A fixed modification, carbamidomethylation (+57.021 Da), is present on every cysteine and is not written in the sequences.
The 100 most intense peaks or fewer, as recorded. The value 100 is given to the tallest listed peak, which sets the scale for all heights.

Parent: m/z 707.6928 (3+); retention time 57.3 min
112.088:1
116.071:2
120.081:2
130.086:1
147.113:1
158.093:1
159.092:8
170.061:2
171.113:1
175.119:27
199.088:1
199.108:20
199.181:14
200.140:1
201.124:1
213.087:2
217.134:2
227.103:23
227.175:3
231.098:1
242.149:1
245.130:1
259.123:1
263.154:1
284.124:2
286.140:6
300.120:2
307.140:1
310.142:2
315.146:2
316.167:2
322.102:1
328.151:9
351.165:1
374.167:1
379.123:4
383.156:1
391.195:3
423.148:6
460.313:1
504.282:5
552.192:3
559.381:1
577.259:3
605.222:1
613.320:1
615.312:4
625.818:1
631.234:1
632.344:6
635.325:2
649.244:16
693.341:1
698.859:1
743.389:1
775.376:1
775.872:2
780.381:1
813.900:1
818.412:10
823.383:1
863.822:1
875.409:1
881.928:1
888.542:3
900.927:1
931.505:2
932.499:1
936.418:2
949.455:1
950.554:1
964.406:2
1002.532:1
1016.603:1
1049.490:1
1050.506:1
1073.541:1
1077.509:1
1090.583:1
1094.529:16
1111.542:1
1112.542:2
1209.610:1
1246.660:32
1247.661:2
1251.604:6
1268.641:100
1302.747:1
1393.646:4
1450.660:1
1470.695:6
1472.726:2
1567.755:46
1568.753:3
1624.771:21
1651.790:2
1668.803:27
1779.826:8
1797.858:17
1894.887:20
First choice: LLPETPSDPFAIWQITDR with a sodium ion in place of a proton (+21.982 Da) (unlocalised) - probable, 90%
Protein: Collagen alpha-1(XII) chain (Col12a1, Q60847)
Residues: 2587-2604
Neutral mass: 2120.057 Da
Matched peaks:
| m/z | ion |
|---|---|
| 112.088 | imm(R-NH3) |
| 120.081 | imm(F) |
| 158.093 | y1-NH3 |
| 159.092 | imm(W) |
| 171.113 | int. TP-CO |
| 175.119 | y1 |
| 199.108 | int. TP |
| 199.181 | a2 |
| 213.087 | int. ET-H2O |
| 217.134 | int. PF-CO |
| 227.103 | int. PE |
| 227.175 | b2 |
| 231.098 | int. ET |
| 242.149 | int. QI |
| 245.130 | int. PF |
| 286.140 | int. TPS |
| 310.142 | int. PET-H2O |
| 315.146 | int. WQ |
| 316.167 | int. PFA |
| 322.102 | int. PSD[Cation:Na] |
| 328.151 | int. PET |
| 374.167 | y3-NH3 |
| 391.195 | y3 |
| 423.148 | int. TPSD[Cation:Na] |
| 504.282 | y4 |
| 615.312 | y5-NH3 |
| 632.344 | y5 |
| 649.244 | int. PETPSD[Cation:Na] |
| 743.389 | int. PFAIWQ |
| 775.376 | y13-H2O++ |
| 775.872 | y13-NH3++ |
| 818.412 | y6 |
| 875.409 | b8 |
| 931.505 | y7 |
| 1002.532 | y8 |
| 1246.660 | y10 |
| 1247.661 | y10 isotope |
| 1470.695 | y12 |
| 1567.755 | y13 |
| 1568.753 | y13 isotope |
| 1651.790 | y14-NH3 |
| 1668.803 | y14 |
| 1779.826 | y15-H2O |
| 1797.858 | y15 |
| 1894.887 | y16 |

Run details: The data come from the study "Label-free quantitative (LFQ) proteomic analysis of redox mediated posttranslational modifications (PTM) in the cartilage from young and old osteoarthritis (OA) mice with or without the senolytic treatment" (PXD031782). The sample was obtained from Mus musculus. The study asks whether intra-articular senolytic treatment (UBX0101, a p53/MDM2 interaction inhibitor) changes oxidative post-translational modifications (advanced glycation and lipoxidation end products) and protein abundance in knee joint cartilage of young and aged mice with surgically induced osteoarthritis. Young (10 week) and aged (19 month) male mice received anterior cruciate ligament transection and then vehicle or UBX0101 injections, and cartilage proteins were analysed by label-free proteomics. Recorded for this sample: strain: C57BL/6; material: knee joint cartilage; health: osteoarthritis (anterior cruciate ligament transection). Digestion of the proteins employed trypsin. The data come from Q Exactive HF.